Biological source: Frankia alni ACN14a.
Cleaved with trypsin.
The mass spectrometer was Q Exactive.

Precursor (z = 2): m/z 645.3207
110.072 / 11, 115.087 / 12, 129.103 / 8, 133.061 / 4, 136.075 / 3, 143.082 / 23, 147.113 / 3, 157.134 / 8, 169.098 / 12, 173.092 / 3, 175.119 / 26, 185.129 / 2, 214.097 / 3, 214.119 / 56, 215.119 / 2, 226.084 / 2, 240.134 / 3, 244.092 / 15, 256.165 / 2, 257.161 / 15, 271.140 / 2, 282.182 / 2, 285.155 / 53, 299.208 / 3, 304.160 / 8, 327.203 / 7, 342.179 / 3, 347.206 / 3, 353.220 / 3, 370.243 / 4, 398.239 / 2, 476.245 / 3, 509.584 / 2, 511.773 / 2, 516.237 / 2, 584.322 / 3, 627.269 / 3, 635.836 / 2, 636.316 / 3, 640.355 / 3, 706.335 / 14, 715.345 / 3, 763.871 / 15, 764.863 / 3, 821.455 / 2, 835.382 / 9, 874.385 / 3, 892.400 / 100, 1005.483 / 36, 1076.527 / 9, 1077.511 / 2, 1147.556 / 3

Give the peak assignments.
[(175.12, "y1"), (347.21, "y3"), (476.25, "y4"), (706.34, "y6"), (835.38, "y7"), (892.40, "y8"), (1005.48, "y9"), (1076.53, "y10"), (1147.56, "y11"), (143.08, "b2"), (214.12, "b3"), (285.16, "b4"), (398.24, "b5"), (874.39, "y8-H2O"), (115.09, "a2"), (257.16, "a4"), (370.24, "a5"), (636.32, "precursor-H2O++"), (157.13, "internal-AI-CO"), (173.09, "internal-AT"), (185.13, "internal-AI"), (256.17, "internal-AAI"), (327.20, "internal-AAAI")]

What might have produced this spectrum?
AAAAIGETEEATR
Estimated probability: 0.99

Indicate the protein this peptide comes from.
DUF3151 domain-containing protein (FRAAL6659, Q0RBA4), residues 118 to 130.

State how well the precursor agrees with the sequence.
Error in ppm: +0.7 (calculated m/z 645.3202).

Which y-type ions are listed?
y1, y3, y4, y6, y7, y8, y9, y10 and y11.

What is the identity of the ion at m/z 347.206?
You are looking at y3 at m/z 347.206, which corresponds to the last 3 residues (ATR), charge 1+.